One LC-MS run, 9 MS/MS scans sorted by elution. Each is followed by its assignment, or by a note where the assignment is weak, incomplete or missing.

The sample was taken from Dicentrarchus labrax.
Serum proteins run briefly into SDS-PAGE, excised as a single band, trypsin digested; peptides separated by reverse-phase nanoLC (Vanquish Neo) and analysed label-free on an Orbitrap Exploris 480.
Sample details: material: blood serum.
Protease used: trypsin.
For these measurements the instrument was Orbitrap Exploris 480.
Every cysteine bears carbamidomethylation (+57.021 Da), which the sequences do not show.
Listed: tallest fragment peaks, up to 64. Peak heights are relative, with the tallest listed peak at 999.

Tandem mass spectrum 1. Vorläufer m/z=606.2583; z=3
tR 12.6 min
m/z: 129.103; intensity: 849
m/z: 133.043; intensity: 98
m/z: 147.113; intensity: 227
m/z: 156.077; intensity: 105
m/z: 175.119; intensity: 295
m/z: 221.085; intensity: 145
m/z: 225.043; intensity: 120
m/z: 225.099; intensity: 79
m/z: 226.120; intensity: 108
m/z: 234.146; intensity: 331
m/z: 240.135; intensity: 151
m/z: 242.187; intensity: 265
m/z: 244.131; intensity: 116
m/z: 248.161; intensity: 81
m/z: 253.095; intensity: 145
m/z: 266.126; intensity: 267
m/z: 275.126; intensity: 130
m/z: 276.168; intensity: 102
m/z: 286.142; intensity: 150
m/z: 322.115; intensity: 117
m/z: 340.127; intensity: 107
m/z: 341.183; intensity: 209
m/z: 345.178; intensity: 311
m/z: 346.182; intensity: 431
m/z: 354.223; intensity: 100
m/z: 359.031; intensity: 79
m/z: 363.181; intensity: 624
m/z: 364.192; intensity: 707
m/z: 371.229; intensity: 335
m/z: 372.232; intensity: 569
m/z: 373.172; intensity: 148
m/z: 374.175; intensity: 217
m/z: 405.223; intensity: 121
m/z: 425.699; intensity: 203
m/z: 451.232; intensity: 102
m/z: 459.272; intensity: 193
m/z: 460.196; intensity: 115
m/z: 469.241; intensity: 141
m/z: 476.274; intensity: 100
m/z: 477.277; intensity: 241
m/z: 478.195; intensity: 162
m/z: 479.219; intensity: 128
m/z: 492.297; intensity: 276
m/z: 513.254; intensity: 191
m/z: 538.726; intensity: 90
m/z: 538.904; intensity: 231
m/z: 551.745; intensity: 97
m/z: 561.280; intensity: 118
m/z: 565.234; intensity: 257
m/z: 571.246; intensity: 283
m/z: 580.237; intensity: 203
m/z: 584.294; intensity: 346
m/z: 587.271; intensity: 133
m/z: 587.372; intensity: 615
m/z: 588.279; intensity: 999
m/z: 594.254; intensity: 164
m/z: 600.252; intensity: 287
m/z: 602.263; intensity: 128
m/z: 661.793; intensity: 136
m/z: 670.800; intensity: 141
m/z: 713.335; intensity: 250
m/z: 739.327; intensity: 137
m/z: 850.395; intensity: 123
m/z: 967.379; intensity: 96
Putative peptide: SDHHHTHDHEAGSGHR
Probability correct: 0.99
Modified residues: none
Explained intensity: 20%
Interpreted peaks: 175.119 = y1, 513.254 = y5, 584.294 = y6, 713.335 = y7, 850.395 = y8, 425.699 = y8^2, 551.745 = y10^2, 602.263 = y11^2, 670.800 = y12^2, 739.327 = y13^2, 538.904 = y14^3, 340.127 = b3, 967.379 = b8, 661.793 = y12-H2O^2, 322.115 = b3-H2O, 600.252 = precursor-H2O^3

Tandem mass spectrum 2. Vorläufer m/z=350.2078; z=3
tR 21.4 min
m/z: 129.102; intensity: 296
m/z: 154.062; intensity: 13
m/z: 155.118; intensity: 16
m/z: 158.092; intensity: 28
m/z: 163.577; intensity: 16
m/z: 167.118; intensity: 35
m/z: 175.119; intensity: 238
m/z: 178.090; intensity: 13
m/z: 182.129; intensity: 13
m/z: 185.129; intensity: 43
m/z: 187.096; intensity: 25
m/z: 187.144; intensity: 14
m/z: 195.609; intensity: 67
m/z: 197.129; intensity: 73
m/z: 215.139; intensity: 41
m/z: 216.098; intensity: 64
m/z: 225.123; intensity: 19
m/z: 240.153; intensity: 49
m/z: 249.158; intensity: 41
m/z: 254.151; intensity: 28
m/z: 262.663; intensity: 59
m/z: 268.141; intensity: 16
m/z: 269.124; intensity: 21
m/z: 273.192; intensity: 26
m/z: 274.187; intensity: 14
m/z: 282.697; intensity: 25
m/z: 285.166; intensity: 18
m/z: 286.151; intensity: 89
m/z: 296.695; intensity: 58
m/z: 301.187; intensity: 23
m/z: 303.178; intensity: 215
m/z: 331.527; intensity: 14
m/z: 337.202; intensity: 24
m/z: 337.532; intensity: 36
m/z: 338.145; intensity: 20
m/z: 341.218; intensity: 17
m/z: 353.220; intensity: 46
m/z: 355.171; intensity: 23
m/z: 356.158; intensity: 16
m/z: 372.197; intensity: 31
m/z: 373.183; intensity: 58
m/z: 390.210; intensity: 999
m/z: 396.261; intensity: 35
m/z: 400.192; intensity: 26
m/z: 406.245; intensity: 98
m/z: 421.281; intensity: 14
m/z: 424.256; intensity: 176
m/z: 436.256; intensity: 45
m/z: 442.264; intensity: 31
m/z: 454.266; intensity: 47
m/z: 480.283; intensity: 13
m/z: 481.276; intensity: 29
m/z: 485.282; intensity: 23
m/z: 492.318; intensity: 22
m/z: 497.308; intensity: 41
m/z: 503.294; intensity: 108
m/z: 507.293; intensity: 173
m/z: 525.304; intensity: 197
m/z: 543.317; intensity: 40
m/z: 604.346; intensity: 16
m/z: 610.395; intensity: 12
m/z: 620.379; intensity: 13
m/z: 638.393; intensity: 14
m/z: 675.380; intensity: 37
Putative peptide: ELKATLSQR isolated at M+3
Probability correct: 0.99
Modified residues: none
Explained intensity: 62%
Interpreted peaks: 175.119 = y1, 303.178 = y2, 390.210 = y3, 195.609 = y3^2, 503.294 = y4, 604.346 = y5, 675.380 = y6, 442.264 = b4, 543.317 = b5, 158.092 = y1-NH3, 285.166 = y2-H2O, 286.151 = y2-NH3, 372.197 = y3-H2O, 373.183 = y3-NH3, 187.096 = y3-NH3^2, 485.282 = y4-H2O, 225.123 = b2-H2O, 353.220 = b3-H2O, 424.256 = b4-H2O, 525.304 = b5-H2O, 638.393 = b6-H2O, 215.139 = a2, 216.098 = internal SQ, 301.187 = internal KAT

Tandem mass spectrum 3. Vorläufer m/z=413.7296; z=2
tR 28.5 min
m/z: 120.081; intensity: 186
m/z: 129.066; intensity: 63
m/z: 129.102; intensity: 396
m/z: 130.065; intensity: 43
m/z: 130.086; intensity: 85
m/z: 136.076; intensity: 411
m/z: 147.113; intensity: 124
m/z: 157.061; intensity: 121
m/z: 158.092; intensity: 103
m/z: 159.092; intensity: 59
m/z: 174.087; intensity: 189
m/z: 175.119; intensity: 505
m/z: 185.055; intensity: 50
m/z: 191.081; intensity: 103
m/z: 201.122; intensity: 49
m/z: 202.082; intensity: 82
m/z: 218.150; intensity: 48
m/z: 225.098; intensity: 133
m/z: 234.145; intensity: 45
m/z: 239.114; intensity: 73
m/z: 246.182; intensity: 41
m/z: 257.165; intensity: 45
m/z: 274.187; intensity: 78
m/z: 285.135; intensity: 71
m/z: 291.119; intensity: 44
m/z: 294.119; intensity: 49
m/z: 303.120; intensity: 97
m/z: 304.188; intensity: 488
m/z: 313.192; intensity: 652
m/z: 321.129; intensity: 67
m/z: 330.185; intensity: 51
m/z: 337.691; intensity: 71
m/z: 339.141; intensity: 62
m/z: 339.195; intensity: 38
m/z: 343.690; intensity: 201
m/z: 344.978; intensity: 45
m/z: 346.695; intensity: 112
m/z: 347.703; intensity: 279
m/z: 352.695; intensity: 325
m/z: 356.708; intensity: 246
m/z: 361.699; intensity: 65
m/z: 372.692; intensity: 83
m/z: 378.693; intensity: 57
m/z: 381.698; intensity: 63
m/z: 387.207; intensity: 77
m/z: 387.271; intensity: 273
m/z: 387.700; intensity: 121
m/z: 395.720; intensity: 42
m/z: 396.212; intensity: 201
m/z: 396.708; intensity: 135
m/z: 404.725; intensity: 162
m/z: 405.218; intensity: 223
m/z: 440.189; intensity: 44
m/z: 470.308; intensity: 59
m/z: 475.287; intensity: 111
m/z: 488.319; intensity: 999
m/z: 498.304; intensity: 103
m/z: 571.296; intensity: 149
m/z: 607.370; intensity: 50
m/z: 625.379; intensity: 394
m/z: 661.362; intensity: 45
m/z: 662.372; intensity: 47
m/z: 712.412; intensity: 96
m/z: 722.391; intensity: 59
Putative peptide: NSHTLVR
Probability correct: 0.99
Modified residues: none
Explained intensity: 55%
Interpreted peaks: 175.119 = y1, 274.187 = y2, 387.271 = y3, 488.319 = y4, 625.379 = y5, 313.192 = y5^2, 712.412 = y6, 356.708 = y6^2, 202.082 = b2, 339.141 = b3, 440.189 = b4, 158.092 = y1-NH3, 470.308 = y4-H2O, 607.370 = y5-H2O, 304.188 = y5-H2O^2, 347.703 = y6-H2O^2, 185.055 = b2-NH3, 321.129 = b3-H2O, 174.087 = a2, 404.725 = precursor-H2O^2, 405.218 = precursor-NH3^2, 225.098 = internal SH, 239.114 = internal HT

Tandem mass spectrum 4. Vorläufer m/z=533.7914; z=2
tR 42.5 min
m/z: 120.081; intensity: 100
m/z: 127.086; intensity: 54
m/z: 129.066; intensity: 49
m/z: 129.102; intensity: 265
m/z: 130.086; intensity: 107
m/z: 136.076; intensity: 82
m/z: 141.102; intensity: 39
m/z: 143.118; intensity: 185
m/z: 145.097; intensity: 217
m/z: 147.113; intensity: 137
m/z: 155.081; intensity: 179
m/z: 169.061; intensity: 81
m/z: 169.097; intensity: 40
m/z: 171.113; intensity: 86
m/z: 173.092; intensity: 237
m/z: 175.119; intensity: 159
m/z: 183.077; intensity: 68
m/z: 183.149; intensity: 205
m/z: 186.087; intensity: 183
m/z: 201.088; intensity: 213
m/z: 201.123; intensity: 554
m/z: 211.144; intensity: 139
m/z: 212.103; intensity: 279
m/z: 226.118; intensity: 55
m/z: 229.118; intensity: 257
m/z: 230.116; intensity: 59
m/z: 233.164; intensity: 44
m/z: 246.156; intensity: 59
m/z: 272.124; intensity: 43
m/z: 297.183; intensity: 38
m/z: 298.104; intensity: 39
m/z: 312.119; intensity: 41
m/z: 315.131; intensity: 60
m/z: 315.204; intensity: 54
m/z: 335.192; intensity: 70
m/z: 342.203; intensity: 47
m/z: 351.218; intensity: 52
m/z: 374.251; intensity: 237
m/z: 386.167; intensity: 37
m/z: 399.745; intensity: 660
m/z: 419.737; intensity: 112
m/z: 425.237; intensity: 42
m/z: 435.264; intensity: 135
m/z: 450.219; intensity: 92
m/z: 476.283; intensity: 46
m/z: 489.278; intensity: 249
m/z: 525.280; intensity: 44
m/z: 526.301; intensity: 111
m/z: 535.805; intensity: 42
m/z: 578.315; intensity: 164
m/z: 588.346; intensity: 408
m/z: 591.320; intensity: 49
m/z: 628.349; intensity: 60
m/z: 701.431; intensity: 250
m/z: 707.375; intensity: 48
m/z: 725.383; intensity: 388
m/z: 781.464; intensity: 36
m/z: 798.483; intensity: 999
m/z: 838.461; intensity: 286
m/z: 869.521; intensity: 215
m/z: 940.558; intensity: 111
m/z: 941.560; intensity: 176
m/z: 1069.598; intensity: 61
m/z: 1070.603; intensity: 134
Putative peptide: N[+0.9840]LLFKDSTK
Probability correct: 0.99
Modified residues: deamidation on N1
Explained intensity: 28%
Interpreted peaks: 147.113 = y1, 335.192 = y3, 450.219 = y4, 578.315 = y5, 725.383 = y6, 838.461 = y7, 419.737 = y7^2, 476.283 = y8^2, 229.118 = b2, 342.203 = b3, 129.102 = y1-H2O, 130.086 = y1-NH3, 707.375 = y6-H2O, 201.123 = a2, 525.280 = precursor-NH3^2, 120.081 = immonium F

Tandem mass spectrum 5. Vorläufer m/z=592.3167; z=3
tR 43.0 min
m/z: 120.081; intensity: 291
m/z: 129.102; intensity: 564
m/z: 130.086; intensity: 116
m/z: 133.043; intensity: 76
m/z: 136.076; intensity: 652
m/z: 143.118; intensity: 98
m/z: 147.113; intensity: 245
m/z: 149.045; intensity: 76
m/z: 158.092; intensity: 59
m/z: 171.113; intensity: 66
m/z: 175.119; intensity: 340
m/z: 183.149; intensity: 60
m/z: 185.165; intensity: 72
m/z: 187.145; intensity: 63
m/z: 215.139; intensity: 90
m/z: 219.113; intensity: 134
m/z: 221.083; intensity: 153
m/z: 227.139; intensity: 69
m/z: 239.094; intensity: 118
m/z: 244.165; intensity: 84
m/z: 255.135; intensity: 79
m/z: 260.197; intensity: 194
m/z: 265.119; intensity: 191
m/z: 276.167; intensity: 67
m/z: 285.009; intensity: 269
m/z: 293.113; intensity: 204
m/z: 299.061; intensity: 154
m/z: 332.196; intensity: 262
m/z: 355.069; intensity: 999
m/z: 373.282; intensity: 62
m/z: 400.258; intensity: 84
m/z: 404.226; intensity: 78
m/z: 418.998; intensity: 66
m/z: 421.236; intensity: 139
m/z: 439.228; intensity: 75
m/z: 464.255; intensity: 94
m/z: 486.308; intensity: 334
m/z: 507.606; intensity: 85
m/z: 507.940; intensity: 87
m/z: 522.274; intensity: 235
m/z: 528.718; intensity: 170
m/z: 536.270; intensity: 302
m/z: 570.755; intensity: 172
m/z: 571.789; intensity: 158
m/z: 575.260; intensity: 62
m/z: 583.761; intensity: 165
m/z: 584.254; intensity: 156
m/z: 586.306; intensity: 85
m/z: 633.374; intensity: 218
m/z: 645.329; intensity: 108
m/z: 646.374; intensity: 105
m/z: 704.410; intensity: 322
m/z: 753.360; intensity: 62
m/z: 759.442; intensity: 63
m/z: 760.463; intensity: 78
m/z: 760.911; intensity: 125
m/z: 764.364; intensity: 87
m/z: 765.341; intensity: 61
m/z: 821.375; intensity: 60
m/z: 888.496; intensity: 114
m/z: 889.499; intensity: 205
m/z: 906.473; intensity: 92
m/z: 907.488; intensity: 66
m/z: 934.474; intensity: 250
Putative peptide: [+26.0157]-LDTHRDGLHAFPITR
Probability correct: 0.85
Modified residues: an acetaldehyde adduct on the N-terminus
Explained intensity: 31%
Interpreted peaks: 175.119 = y1, 276.167 = y2, 486.308 = y4, 633.374 = y5, 704.410 = y6, 421.236 = y7^2, 760.911 = y13^2, 507.606 = y13^3, 255.135 = b2, 764.364 = b6, 934.474 = b8, 536.270 = b9^2, 571.789 = b10^2, 645.329 = b11^2, 158.092 = y1-NH3, 227.139 = a2, 586.306 = precursor-H2O^3, 120.081 = immonium F, 507.940 = y13^3+i

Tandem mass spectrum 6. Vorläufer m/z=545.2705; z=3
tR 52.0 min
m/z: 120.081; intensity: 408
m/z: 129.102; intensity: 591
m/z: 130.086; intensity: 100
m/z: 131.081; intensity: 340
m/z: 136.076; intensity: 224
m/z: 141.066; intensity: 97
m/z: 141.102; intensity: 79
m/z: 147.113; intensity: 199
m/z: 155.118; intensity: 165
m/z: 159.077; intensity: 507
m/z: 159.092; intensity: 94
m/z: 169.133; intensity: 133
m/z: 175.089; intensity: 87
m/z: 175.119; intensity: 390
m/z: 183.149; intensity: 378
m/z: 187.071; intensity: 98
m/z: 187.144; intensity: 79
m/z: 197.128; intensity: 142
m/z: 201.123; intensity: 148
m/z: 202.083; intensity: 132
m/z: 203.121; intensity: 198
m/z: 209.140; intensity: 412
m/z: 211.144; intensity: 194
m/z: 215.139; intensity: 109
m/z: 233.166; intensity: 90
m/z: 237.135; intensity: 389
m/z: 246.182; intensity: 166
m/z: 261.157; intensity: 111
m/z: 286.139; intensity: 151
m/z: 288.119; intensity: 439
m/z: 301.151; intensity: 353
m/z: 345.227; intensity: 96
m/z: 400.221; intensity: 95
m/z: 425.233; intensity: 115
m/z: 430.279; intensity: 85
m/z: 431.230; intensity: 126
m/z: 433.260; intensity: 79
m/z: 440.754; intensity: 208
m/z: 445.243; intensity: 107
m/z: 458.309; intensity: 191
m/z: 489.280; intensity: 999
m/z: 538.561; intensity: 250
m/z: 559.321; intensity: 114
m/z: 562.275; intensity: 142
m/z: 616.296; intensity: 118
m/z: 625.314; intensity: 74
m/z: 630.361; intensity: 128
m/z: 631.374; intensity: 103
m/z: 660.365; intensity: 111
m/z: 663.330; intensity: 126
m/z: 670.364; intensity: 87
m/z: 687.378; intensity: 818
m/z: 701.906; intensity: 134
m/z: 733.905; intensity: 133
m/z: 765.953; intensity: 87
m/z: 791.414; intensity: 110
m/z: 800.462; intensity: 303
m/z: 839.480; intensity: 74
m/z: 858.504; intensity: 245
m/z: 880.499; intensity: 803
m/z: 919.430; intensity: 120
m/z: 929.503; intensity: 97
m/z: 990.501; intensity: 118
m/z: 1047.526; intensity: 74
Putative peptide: ADVVW[+15.9949]KDEIMNAAR
Probability correct: 0.40
Interpreted peaks: 175.119 = y1, 562.275 = y5, 919.430 = y8, 1047.526 = y9, 187.071 = b2, 286.139 = b3, 616.296 = y10-H2O^2, 159.077 = a2, 159.092 = immonium W

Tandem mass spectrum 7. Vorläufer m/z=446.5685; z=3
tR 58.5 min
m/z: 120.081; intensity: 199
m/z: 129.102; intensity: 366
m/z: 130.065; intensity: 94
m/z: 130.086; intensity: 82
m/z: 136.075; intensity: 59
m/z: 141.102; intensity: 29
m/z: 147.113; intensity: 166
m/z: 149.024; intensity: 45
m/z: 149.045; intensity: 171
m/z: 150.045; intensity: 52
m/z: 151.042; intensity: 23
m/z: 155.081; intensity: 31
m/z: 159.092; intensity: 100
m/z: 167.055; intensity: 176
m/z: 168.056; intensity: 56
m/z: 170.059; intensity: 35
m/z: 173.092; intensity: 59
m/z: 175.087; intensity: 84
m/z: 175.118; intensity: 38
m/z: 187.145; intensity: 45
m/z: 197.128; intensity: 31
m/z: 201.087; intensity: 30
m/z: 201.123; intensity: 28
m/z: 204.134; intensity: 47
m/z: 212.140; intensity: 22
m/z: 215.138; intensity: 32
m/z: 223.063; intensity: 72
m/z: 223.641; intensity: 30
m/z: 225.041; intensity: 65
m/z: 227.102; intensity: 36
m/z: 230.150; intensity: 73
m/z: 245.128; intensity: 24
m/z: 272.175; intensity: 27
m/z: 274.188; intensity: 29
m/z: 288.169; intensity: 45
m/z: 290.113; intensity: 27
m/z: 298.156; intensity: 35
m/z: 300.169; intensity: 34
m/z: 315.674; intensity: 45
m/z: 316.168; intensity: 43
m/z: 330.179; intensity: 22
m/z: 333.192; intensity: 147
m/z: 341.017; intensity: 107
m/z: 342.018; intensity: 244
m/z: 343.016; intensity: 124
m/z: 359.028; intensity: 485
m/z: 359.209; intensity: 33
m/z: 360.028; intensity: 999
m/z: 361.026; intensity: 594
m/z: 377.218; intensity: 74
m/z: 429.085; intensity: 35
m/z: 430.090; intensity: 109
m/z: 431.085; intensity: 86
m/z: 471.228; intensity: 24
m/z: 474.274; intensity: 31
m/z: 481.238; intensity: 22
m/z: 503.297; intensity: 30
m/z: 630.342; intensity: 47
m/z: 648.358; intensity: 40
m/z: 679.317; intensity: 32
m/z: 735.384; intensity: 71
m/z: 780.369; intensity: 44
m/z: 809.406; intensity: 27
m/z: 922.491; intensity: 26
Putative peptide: TKFPESW[+15.9949]LWK
Probability correct: 0.75
Interpreted peaks: 147.113 = y1, 333.192 = y2, 223.641 = y3^2, 735.384 = y5, 481.238 = y7^2, 230.150 = b2, 377.218 = b3, 474.274 = b4, 129.102 = y1-H2O, 130.086 = y1-NH3, 316.168 = y2-NH3, 630.342 = y4-H2O, 212.140 = b2-H2O, 359.209 = b3-H2O, 120.081 = immonium F, 159.092 = immonium W

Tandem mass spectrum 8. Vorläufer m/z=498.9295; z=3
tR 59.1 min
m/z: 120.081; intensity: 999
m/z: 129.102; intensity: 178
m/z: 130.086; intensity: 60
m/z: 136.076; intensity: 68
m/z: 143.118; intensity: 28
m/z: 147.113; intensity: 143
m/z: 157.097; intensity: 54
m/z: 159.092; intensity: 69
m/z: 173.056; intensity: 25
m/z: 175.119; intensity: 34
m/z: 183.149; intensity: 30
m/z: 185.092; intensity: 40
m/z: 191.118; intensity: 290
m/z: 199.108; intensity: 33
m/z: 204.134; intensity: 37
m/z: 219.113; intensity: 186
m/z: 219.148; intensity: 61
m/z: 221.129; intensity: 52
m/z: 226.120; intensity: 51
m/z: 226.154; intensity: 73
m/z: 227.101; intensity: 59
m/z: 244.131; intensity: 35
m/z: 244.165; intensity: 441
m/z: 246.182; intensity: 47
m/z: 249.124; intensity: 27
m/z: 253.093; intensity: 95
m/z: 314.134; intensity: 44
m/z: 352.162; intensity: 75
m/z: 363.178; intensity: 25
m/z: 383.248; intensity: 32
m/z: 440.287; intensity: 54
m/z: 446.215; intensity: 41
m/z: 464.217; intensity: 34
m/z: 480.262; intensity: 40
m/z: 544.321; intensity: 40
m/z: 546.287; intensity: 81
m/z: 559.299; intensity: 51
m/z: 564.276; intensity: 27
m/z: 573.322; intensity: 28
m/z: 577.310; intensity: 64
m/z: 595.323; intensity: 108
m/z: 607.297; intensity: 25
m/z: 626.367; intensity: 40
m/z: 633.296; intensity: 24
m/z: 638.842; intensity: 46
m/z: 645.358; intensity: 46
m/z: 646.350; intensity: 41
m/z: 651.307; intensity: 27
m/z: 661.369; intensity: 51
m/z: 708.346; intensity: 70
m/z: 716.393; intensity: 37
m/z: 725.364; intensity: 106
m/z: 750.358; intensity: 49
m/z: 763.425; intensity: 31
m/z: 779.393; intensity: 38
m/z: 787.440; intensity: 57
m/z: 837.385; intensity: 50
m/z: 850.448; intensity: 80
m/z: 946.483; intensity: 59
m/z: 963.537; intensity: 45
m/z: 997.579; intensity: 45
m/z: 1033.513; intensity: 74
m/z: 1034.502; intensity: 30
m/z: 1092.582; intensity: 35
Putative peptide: [+26.0157]-AHGATIMAAVGDAVGK
Probability correct: 0.85
Modified residues: an acetaldehyde adduct on the N-terminus
Explained intensity: 18%
Interpreted peaks: 147.113 = y1, 204.134 = y2, 546.287 = y6, 645.358 = y7, 716.393 = y8, 787.440 = y9, 363.178 = b4, 577.310 = b6, 708.346 = b7, 779.393 = b8, 129.102 = y1-H2O, 130.086 = y1-NH3, 446.215 = b5-H2O, 559.299 = b6-H2O

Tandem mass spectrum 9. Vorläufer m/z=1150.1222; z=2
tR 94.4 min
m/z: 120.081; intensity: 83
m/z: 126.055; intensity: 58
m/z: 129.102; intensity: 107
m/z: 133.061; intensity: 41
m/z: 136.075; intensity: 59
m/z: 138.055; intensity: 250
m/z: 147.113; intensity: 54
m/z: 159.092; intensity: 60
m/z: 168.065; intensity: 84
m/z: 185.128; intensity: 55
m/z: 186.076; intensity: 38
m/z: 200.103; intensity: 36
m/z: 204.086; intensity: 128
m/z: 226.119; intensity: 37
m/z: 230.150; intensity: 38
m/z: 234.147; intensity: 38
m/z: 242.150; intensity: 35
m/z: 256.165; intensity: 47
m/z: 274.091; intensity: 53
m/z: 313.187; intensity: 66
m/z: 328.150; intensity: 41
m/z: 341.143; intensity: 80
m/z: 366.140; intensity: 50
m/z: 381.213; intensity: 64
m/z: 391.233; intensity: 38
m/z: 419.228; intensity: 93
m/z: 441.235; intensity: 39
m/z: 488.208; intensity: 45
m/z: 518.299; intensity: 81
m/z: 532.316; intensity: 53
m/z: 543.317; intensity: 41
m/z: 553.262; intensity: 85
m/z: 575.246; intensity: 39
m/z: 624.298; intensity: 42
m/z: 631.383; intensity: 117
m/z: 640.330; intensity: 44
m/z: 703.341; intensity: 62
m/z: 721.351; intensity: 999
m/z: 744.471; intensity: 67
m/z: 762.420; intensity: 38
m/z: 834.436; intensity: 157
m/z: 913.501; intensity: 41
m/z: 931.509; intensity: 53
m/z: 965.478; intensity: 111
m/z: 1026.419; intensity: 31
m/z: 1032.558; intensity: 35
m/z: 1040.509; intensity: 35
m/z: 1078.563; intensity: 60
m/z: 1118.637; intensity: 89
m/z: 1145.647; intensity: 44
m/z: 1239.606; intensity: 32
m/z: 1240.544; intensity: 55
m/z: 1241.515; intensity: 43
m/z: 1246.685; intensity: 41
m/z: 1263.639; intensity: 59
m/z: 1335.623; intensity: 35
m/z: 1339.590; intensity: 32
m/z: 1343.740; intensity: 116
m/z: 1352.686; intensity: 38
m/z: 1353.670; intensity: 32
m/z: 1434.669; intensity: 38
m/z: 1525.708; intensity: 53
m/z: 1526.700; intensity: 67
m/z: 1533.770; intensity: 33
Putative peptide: IAAYLVLMKDPQPTELAQLAN
Probability correct: 0.90
Modified residues: none
Explained intensity: 17%
Interpreted peaks: 133.061 = y1, 185.128 = b2, 256.165 = b3, 419.228 = b4, 532.316 = b5, 631.383 = b6, 744.471 = b7, 1118.637 = b10, 1343.740 = b12, 762.420 = b14-H2O^2, 391.233 = a4, 136.075 = immonium Y